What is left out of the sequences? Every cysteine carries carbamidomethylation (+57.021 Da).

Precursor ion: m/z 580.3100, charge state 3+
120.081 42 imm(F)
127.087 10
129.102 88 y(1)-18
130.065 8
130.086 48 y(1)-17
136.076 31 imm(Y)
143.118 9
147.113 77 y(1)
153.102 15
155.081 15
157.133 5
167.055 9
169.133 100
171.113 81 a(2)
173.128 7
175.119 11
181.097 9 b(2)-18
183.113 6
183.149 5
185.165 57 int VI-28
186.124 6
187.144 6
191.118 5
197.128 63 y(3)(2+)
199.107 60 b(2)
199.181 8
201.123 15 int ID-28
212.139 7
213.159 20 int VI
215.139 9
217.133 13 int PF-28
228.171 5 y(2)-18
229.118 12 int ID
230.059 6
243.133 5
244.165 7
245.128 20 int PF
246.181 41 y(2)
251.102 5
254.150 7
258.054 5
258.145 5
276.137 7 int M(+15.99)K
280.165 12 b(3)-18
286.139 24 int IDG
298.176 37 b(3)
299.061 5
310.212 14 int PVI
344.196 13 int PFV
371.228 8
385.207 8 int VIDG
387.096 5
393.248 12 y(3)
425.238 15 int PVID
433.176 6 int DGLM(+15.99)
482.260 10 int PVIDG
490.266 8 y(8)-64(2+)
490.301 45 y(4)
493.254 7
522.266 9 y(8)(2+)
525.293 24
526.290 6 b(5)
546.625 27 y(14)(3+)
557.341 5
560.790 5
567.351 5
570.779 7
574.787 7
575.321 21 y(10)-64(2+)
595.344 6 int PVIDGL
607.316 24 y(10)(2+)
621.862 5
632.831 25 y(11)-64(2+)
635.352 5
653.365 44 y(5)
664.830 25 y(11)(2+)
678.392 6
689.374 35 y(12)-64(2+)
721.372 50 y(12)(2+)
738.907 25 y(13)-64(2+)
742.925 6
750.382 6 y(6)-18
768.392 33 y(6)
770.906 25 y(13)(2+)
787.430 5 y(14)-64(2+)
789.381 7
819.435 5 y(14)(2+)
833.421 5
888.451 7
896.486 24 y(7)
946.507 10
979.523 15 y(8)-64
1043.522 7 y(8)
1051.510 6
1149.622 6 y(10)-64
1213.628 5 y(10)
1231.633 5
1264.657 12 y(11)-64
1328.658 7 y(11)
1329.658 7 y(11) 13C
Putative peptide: TPVIDGLM(+15.99)KDYPFVK
Posterior probability: 99%
Other contenders: none
Elemental formula: C81H127N17O23S; Calculated monoisotopic mass: 1737.9011 Da; Mass error: +4.0 ppm; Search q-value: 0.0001; Measured neutral mass: 1737.908 Da

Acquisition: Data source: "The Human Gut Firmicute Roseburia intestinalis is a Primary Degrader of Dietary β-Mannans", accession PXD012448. The material is from Roseburia intestinalis L1-82. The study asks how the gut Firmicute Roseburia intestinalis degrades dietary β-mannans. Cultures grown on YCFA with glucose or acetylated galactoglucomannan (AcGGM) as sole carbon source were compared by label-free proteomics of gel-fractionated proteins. Sample details: strain: L1-82; genome: PRJNA30005; medium: YCFA with 0.5% glucose; time: mid-exponential phase. The proteins had been digested by trypsin. Instrument used: Q Exactive. Fragmentation used: HCD.